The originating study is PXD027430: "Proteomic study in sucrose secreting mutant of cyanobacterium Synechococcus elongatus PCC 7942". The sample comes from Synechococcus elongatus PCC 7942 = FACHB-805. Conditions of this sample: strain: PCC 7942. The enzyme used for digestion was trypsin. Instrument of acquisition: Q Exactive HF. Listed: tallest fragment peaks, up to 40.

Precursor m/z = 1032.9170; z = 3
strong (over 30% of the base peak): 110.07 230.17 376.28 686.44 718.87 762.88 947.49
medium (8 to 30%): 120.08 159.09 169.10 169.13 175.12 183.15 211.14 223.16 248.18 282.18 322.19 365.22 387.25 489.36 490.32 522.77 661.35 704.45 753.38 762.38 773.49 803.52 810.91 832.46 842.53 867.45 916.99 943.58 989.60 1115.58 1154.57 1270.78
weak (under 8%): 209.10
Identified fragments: 159.09 [immonium W], 230.17 [cleaved tag], 282.18 [int. PAI], 376.28 [y1], 489.36 [y2], 686.44 [y4-H2O], 704.45 [y4], 803.52 [y5], 832.46 [b6], 947.49 [b7], 989.60 [y6], 1115.58 [b9], 1270.78 [y9]
Hits:
#1 [TMT6plex]-SLTETADPAITVVQGNPALWVSQLK[TMT6plex] (90%)
Modifications: a TMT 6/10/11-plex tag on the N-terminus and a TMT 6/10/11-plex tag on K25 | Theoretical neutral mass: 3095.7272 Da | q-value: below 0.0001 | Protein: Uncharacterized protein SEN0031 (SEN0031, Q8GJL0) | Location: 89-113 | Organism: Synechococcus elongatus | Precursor neutral mass: 3095.729 Da | Order not shown by the fragments: S1-A6, P8-A9, I10-N16, P17-L19, S22-Q23